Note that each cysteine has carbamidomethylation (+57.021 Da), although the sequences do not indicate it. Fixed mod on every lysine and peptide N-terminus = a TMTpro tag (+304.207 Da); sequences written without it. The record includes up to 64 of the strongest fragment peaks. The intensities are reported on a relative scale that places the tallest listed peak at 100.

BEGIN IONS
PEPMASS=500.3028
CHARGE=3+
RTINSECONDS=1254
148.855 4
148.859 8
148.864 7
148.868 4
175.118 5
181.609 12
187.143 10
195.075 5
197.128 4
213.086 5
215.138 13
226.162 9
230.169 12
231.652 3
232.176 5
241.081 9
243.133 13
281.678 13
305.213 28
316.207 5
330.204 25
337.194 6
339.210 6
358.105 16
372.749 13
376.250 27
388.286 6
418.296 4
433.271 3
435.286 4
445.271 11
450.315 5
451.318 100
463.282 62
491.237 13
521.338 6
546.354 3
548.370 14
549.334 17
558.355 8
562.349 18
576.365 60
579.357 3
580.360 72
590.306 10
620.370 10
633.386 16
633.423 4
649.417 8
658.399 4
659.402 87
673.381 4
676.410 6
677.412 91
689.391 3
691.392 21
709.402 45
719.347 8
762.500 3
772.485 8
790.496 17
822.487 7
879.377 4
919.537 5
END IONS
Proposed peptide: ASLTLEEK
Est. probability: 99%
Could also be: none close
Precursor mass error: -2.3 ppm | Matched intensity: 73% | Bonds covered: 7 of 7 | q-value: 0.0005 | Protein's organism: Homo sapiens
Fragment assignments:
451.32 y1
226.16 y1++
580.36 y2
709.40 y3
822.49 y4
376.25 b1
463.28 b2
576.37 b3
677.41 b4
790.50 b5
919.54 b6
562.35 y2-H2O
281.68 y2-H2O++
691.39 y3-H2O
445.27 b2-H2O
558.36 b3-H2O
659.40 b4-H2O
772.49 b5-H2O
435.29 a2
548.37 a3
649.42 a4
762.50 a5
187.14 internal LT-CO
197.13 internal LT-H2O
215.14 internal LT
243.13 internal LE
305.21 whole tag

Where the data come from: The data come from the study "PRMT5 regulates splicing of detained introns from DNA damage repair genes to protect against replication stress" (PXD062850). Sample origin: Homo sapiens. The sample: material: Merkel cell carcinoma cells. Cleaved with trypsin. Instrument and fragmentation method: Orbitrap Eclipse, HCD.